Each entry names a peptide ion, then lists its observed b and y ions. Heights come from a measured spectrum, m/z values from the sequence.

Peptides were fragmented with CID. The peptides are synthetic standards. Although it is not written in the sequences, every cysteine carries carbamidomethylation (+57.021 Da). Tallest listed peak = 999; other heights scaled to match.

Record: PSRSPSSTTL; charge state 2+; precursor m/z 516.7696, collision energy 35
185.092 : 31 "b2"
233.150 : 338 "y2"
306.659 : 31 "b6^2"
334.197 : 46 "y3"
341.193 : 184 "b3"
350.175 : 77 "b7^2"
400.698 : 230 "b8^2"
421.229 : 77 "y4"
424.727 : 215 "y8^2"
428.225 : 292 "b4"
451.222 : 999 "b9^2"
508.261 : 108 "y5"
525.278 : 31 "b5"
605.314 : 92 "y6"
612.310 : 154 "b6"
692.346 : 61 "y7"
699.342 : 184 "b7"
800.390 : 538 "b8"
848.447 : 46 "y8"
901.437 : 92 "b9"
935.479 : 46 "y9"

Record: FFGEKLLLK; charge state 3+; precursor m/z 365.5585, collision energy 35
147.113 : 20 "y1"
243.686 : 30 "y4^2"
260.197 : 20 "y2"
295.144 : 110 "b2"
307.734 : 20 "y5^2"
373.281 : 20 "y3"
400.766 : 999 "y7^2"
474.781 : 290 "b8^2"
486.365 : 20 "y4"

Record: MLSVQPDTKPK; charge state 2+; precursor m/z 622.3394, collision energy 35
244.166 : 80 "y2"
245.132 : 110 "b2"
332.164 : 80 "b3"
372.261 : 30 "y3"
407.227 : 10 "y7^2"
431.232 : 40 "b4"
456.761 : 20 "y8^2"
473.308 : 160 "y4"
500.277 : 300 "y9^2"
500.760 : 120 "b9^2"
556.819 : 120 "y10^2"
559.291 : 140 "b5"
588.335 : 20 "y5"
685.388 : 999 "y6"
771.371 : 50 "b7"
813.446 : 250 "y7"
872.418 : 20 "b8"
912.515 : 130 "y8"
999.547 : 350 "y9"
1000.513 : 230 "b9"
1112.631 : 20 "y10"

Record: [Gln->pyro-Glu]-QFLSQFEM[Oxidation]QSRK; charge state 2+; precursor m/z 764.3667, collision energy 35
259.108 : 40 "b2"
303.214 : 110 "y2"
372.192 : 539 "b3"
390.246 : 320 "y3"
397.695 : 10 "y6^2"
459.224 : 370 "b4"
471.229 : 90 "y7^2"
518.305 : 380 "y4"
535.258 : 150 "y8^2"
578.774 : 509 "y9^2"
587.282 : 230 "b5"
635.316 : 280 "y10^2"
665.340 : 659 "y5"
708.851 : 30 "y11^2"
734.351 : 899 "b6"
794.383 : 609 "y6"
863.393 : 160 "b7"
941.451 : 999 "y7"
1010.429 : 70 "b8"
1069.510 : 190 "y8"
1138.487 : 60 "b9"
1156.542 : 200 "y9"
1225.519 : 30 "b10"
1381.620 : 190 "b11"

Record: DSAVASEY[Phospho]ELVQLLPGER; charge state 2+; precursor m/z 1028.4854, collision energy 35
361.183 : 20 "y3"
373.172 : 30 "b4"
444.209 : 10 "b5"
458.236 : 929 "y4"
571.320 : 290 "y5"
577.332 : 30 "y10^2"
660.284 : 20 "b7"
684.404 : 150 "y6"
806.885 : 30 "y13^2"
812.462 : 310 "y7"
842.403 : 20 "y14^2"
891.937 : 30 "y15^2"
903.313 : 20 "b8"
911.531 : 120 "y8"
927.456 : 40 "y16^2"
970.972 : 70 "y17^2"
1145.440 : 80 "b10"
1153.658 : 30 "y10"
1244.508 : 180 "b11"
1372.567 : 100 "b12"
1396.687 : 20 "y11"
1485.651 : 360 "b13"
1598.735 : 999 "b14"
1612.762 : 50 "y13"
1683.799 : 20 "y14"
1695.788 : 10 "b15"
1881.852 : 40 "b17"

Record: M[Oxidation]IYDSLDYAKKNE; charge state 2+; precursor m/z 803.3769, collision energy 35
261.127 : 125 "b2"
262.103 : 125 "y2"
376.701 : 14 "y6^2"
390.198 : 222 "y3"
424.190 : 222 "b3"
434.214 : 42 "y7^2"
518.293 : 333 "y4"
534.272 : 125 "y9^2"
539.217 : 375 "b4"
589.330 : 291 "y5"
591.786 : 153 "y10^2"
608.781 : 180 "b10^2"
626.249 : 166 "b5"
672.829 : 125 "b11^2"
673.317 : 985 "y11^2"
729.859 : 569 "y12^2"
739.333 : 375 "b6"
752.394 : 999 "y6"
854.360 : 458 "b7"
867.421 : 389 "y7"
980.505 : 222 "y8"
1017.423 : 180 "b8"
1067.537 : 736 "y9"
1088.460 : 194 "b9"
1182.564 : 291 "y10"
1216.555 : 97 "b10"
1344.650 : 250 "b11"
1345.627 : 527 "y11"

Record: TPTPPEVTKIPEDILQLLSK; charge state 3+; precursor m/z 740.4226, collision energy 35
234.145 : 20 "y2"
300.155 : 40 "b3"
347.229 : 20 "y3"
460.313 : 30 "y4"
532.803 : 70 "b10^2"
578.335 : 390 "y10^2"
581.329 : 20 "b11^2"
588.372 : 40 "y5"
623.304 : 30 "b6"
634.877 : 110 "y11^2"
645.851 : 20 "b12^2"
698.924 : 30 "y12^2"
701.456 : 90 "y6"
703.364 : 100 "b13^2"
722.372 : 270 "b7"
749.448 : 30 "y13^2"
798.982 : 30 "y14^2"
814.540 : 80 "y7"
816.448 : 30 "b15^2"
823.420 : 60 "b8"
863.503 : 50 "y15^2"
880.477 : 40 "b16^2"
912.030 : 370 "y16^2"
929.567 : 80 "y8"
937.019 : 50 "b17^2"
951.515 : 140 "b9"
960.556 : 999 "y17^2"
993.562 : 50 "b18^2"
1011.080 : 330 "y18^2"
1037.078 : 30 "b19^2"
1058.609 : 50 "y9"
1059.606 : 30 "y19^2"
1064.599 : 140 "b10"
1155.662 : 400 "y10"
1268.746 : 30 "y11"

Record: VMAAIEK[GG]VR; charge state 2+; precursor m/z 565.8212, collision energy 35
175.119 : 130 "y1"
231.116 : 220 "b2"
274.187 : 190 "y2"
302.153 : 260 "b3"
323.188 : 20 "y4^2"
373.190 : 230 "b4"
379.730 : 120 "y5^2"
415.248 : 699 "y6^2"
429.231 : 70 "b7^2"
450.767 : 689 "y7^2"
478.765 : 60 "b8^2"
486.274 : 430 "b5"
516.325 : 679 "y3"
615.317 : 170 "b6"
645.368 : 999 "y4"
758.452 : 639 "y5"
829.489 : 400 "y6"
857.455 : 140 "b7"
900.526 : 659 "y7"
956.523 : 260 "b8"
1031.567 : 20 "y8"

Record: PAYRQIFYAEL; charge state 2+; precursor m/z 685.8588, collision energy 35
261.145 : 30 "y2"
332.182 : 50 "y3"
365.206 : 10 "b6^2"
438.740 : 50 "b7^2"
488.262 : 40 "b4"
495.245 : 60 "y4"
520.272 : 140 "b8^2"
555.790 : 579 "b9^2"
601.814 : 20 "y9^2"
616.320 : 30 "b5"
620.311 : 999 "b10^2"
637.332 : 20 "y10^2"
642.313 : 150 "y5"
729.404 : 250 "b6"
755.397 : 10 "y6"
876.473 : 290 "b7"
1039.557 : 260 "y8"
1110.573 : 230 "b9"
1202.620 : 20 "y9"
1239.616 : 30 "b10"

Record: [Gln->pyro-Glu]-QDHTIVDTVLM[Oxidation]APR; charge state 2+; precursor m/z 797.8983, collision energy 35
272.172 : 60 "y2"
343.209 : 130 "y3"
364.125 : 130 "b3"
447.204 : 280 "b8^2"
465.173 : 310 "b4"
490.244 : 140 "y4"
565.816 : 10 "y10^2"
578.257 : 480 "b5"
603.328 : 300 "y5"
677.325 : 519 "b6"
684.869 : 60 "y12^2"
702.397 : 130 "y6"
710.842 : 10 "b13^2"
792.352 : 10 "b7"
803.444 : 130 "y7"
893.400 : 60 "b8"
918.471 : 789 "y8"
992.468 : 80 "b9"
1017.540 : 999 "y9"
1105.552 : 120 "b10"
1130.624 : 250 "y10"
1231.672 : 110 "y11"
1252.588 : 120 "b11"
1323.625 : 80 "b12"

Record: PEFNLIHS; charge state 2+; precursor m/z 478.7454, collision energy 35
227.103 : 370 "b2"
243.109 : 290 "y2"
356.193 : 130 "y3"
365.698 : 20 "y6^2"
374.171 : 110 "b3"
426.224 : 749 "b7^2"
469.277 : 999 "y4"
488.214 : 60 "b4"
583.320 : 150 "y5"
601.298 : 150 "b5"
714.382 : 290 "b6"
730.388 : 769 "y6"
859.431 : 150 "y7"